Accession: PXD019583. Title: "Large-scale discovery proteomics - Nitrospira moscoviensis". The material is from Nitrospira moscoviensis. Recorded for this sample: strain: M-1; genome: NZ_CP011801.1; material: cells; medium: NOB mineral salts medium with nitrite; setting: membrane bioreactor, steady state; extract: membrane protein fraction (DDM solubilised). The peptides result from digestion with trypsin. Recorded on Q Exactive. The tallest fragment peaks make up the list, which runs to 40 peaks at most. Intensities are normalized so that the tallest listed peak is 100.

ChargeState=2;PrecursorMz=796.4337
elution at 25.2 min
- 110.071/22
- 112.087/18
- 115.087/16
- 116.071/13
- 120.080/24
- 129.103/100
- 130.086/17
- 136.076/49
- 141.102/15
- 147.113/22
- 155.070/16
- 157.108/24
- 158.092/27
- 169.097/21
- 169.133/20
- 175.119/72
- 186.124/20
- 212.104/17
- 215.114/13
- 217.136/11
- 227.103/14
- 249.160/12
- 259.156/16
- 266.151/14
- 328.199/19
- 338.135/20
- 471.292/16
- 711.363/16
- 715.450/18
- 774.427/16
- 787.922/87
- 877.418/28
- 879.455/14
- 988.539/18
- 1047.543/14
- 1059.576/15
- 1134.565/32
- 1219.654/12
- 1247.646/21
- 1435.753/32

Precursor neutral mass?
The value is 1590.853 Da, the product of (m/z − 1.00728) and 2.

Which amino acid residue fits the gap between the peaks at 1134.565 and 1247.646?
Here the gap is 113.081, a match for leucine or isoleucine (L/I) with its residue mass of 113.084.

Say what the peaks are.
Imm-R-NH3 at 112.087 | Imm-F at 120.080 | y1-H2O at 157.108 | y1-NH3 at 158.092 | y1 at 175.119 | y2-NH3 at 215.114 | y3-NH3 at 328.199 | y7 at 715.450 | precursor-NH3++ at 787.922 | b8 at 877.418 | y10 at 988.539 | y11 at 1059.576 | b11 at 1134.565 | a12 at 1219.654 | b12 at 1247.646 | y14 at 1435.753

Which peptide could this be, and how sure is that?
- RFTQAGSEVSALLGR (99%)

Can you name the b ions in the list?
b8, b11 and b12.

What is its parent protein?
ATP synthase subunit beta (atpD, A0A0K2G7Z8), residues 263 to 277.